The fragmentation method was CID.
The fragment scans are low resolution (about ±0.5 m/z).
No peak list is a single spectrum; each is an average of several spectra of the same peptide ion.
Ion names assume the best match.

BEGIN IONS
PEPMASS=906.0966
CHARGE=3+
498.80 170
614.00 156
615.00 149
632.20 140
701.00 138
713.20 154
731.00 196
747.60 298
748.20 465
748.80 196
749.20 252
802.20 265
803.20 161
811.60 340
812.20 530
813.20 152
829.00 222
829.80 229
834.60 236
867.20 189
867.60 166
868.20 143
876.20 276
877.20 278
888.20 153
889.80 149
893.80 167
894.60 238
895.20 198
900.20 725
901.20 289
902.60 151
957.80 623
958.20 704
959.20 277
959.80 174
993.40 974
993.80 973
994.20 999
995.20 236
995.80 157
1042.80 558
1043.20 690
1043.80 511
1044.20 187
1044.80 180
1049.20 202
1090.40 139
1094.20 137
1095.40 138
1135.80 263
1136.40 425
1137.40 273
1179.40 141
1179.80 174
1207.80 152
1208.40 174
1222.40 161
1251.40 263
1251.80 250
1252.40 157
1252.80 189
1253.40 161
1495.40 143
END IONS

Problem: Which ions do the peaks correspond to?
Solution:
m/z 748.20: y12++
m/z 812.20: y13++
m/z 958.20: y15++
m/z 993.40: y16++
m/z 1043.20: y17++
m/z 1179.80: y19++
m/z 1208.40: y20++
m/z 1251.80: y21++
m/z 632.20: b6
m/z 802.20: b8
m/z 1222.40: b11
m/z 834.60: b15++
m/z 1090.40: b19++
m/z 1136.40: y9 or y18++
m/z 900.20: p-H2O+++
m/z 803.20: b8 iso1

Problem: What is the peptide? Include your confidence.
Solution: VDSGSWVAYEKPNFSGYQYMLFK
Certainty: 0.99
Other possibilities: none close

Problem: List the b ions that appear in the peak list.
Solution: b6, b8, b11, b15 and b19.

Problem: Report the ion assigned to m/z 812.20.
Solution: That peak, m/z 812.20, is y13++: the last 13 residues (KPNFSGYQYMLFK), charge 2+.